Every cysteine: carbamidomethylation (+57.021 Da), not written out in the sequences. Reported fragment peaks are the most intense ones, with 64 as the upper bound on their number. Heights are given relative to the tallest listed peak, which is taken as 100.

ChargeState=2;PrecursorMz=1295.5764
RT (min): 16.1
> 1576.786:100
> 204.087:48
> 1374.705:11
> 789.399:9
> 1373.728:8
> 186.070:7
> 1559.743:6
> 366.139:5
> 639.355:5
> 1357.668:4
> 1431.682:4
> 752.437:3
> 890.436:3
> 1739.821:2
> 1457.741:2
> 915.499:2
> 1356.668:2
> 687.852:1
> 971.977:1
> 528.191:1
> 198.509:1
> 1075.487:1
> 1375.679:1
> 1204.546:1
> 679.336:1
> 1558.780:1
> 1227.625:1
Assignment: GN(HexNAc2Hex5)SSLYLHQNIK
Estimated confidence: strong, 90%
Modifications: an N-glycan of composition HexNAc2Hex5 on N2
Elemental formula: C106H172N20O54
Monoisotopic mass: 2589.1328 Da
Precursor mass error: +2.1 ppm
Explained intensity: 76%
Bond coverage: 4 of 11
From protein: Beta-hexosaminidase (SMACR_04610, A0A8S9A4X4)
Location: 34-45
Organism: Sordaria macrospora
Precursor neutral mass: 2589.138 Da
Residues the ladder does not order: G1-L5, H8-I11
Annotated peaks:
204.087  HexNAc oxonium
366.139  HexHexNAc oxonium
528.191  Hex2HexNAc oxonium
639.355  y(5)
752.437  y(6)
890.436  Y2(2+)
915.499  y(7)
1227.625  b(11)
1373.728  Y0
1576.786  Y1

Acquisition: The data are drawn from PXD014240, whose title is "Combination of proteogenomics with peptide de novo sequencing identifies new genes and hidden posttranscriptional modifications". Sample species: Sordaria macrospora. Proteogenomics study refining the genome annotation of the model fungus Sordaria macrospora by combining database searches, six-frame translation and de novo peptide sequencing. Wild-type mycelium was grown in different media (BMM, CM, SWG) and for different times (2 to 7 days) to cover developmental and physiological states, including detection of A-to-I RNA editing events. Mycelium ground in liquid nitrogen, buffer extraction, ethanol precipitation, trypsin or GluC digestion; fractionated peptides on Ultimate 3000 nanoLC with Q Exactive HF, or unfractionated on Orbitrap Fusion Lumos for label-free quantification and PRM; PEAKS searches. Sample conditions: strain: R19027 (wild type); genotype: wild type; genome: PRJNA391581; material: mycelium; time: 7 days; medium: BMM liquid medium; method: trypsin digestion, pH 8. Enzymatic digestion was performed using trypsin.